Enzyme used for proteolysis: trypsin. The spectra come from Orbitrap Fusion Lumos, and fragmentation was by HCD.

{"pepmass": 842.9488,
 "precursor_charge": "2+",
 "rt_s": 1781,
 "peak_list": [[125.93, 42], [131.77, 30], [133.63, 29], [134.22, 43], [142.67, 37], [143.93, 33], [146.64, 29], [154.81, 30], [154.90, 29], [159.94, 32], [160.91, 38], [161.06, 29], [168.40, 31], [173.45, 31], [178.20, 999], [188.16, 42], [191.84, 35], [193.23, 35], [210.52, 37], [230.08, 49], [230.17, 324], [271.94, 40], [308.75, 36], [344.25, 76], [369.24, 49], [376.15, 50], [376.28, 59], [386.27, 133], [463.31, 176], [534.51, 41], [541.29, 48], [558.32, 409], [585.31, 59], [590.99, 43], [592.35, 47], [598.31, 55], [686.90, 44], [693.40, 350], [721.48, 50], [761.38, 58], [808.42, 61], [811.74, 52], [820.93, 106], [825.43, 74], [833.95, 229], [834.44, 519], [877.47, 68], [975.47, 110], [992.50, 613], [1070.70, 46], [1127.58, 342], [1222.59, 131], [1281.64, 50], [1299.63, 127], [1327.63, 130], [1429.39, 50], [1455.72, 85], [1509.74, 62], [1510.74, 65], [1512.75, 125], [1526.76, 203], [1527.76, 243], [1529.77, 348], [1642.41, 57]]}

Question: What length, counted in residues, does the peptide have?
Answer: It contains 11 residues.

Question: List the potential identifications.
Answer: [TMT6plex]-RGDGYVDTESK[TMT6plex] [high]

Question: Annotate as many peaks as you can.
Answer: 230.08 internal GDG | 230.17 cleaved tag | 376.28 y1 | 386.27 b1 | 463.31 y2 | 541.29 b3-NH3 | 558.32 b3 | 592.35 y3 | 598.31 b4-NH3 | 693.40 y4 | 761.38 b5-NH3 | 808.42 y5 | 833.95 prec-H2O^2 | 834.44 prec-NH3^2 | 877.47 b6 | 975.47 b7-NH3 | 992.50 b7 | 1127.58 y8 | 1222.59 b9 | 1299.63 y10

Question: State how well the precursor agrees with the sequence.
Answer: The m/z should be 842.9490 in theory, so the error is -0.2 ppm.

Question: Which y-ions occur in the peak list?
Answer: y1, y2, y3, y4, y5, y8 and y10.